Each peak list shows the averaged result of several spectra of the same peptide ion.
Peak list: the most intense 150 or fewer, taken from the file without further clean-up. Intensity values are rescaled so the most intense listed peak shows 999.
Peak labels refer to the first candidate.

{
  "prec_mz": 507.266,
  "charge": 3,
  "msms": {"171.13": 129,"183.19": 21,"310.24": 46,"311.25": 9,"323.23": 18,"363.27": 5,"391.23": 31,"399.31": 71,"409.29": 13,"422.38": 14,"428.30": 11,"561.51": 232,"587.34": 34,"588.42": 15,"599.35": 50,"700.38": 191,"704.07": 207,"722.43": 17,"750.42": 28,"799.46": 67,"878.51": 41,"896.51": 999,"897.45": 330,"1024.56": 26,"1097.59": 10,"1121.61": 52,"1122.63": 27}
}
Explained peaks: 310.24 = y2 +YK | 599.35 = y4 +EC[Carbamidomethyl] | 700.38 = y5 +T | 799.46 = y6 +V | 896.51 = y7 +P | 1024.56 = y8 +K | 1121.61 = y9 +P | 561.51 = y9 2+ | 704.07 = y12 2+ +GLD | 171.13 = b2 +LG | 399.31 = b4 +LD | 391.23 = y6-H2O 2+ | 878.51 = y7-H2O | 897.45 = y7 iso1 | 1122.63 = y9 iso1
Candidate peptides:
1. LGLDPKPVTEC[Carbamidomethyl]YK, 0.99
Share of listed intensity explained: 93%

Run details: Origin (species): Zea mays. Precursors were fragmented using HCD. MS2 resolution: low (0.5 m/z tolerance).